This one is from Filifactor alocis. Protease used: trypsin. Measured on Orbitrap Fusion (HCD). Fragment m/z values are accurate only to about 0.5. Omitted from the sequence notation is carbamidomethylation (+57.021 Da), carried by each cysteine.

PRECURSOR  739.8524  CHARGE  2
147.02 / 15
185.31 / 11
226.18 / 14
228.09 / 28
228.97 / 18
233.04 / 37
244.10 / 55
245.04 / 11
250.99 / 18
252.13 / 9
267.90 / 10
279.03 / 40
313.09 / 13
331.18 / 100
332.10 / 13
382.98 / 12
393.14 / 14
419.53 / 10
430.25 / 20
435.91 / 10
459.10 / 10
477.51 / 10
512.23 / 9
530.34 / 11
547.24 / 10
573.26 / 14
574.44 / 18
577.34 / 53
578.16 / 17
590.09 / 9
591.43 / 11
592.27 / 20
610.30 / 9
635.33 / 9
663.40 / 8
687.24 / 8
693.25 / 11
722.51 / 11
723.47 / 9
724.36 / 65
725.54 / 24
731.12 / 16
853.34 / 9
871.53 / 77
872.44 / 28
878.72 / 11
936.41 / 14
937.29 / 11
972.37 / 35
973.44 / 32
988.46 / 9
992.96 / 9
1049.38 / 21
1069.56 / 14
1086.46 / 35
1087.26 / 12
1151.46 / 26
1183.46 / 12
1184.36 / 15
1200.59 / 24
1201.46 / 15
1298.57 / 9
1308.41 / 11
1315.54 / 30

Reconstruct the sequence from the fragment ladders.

Precursor m/z = 739.8524, charge = 2+, neutral mass = 1477.690 Da.

The y-ion series, read from the C-terminus, with a start of 19.018 (water plus a proton):
y1 147.02: +128.00 = K/Q
y2 244.10: +97.08 = P
y3 331.18: +87.08 = S
y4 430.25: +99.07 = V
y5 577.34: +147.09 = F
y6 724.36: +147.02 = F
y7 871.53: +147.17 = F
y8 972.37: +100.84 = T
y9 1086.46: +114.09 = N
y10 1200.59: +114.13 = N
y11 1315.54: +114.95 = D
From the last y ion up to MH+: 163.16 = Y

We read the b series from the N-terminus, starting from a proton (1.007):
b2 279.03: +278.02 = a gap that fits D + Y, or F + M, or M + M(+15.99) (order open)
b3 393.14: +114.11 = N
b ion 1049.38: +656.24 = a gap that this step does not resolve

The matching sequence is YDNNTFFFVSPK, which has a calculated mass of 1477.688 Da. The masses do not tell K from Q, so that choice is not read from the ladders.

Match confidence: 99%
Peaks accounted for: [(331.18, "y3"), (871.53, "y7"), (724.36, "y6"), (244.10, "y2"), (577.34, "y5"), (279.03, "b2"), (972.37, "y8"), (1086.46, "y9"), (1315.54, "y11"), (872.44, "y7+i"), (1200.59, "y10"), (725.54, "y6+i"), (1049.38, "b8"), (430.25, "y4"), (250.99, "a2"), (578.16, "y5+i"), (1201.46, "y10+i"), (147.02, "y1"), (393.14, "b3"), (226.18, "y2-18"), (1087.26, "y9+i"), (590.09, "b5-18"), (1298.57, "y11-17")]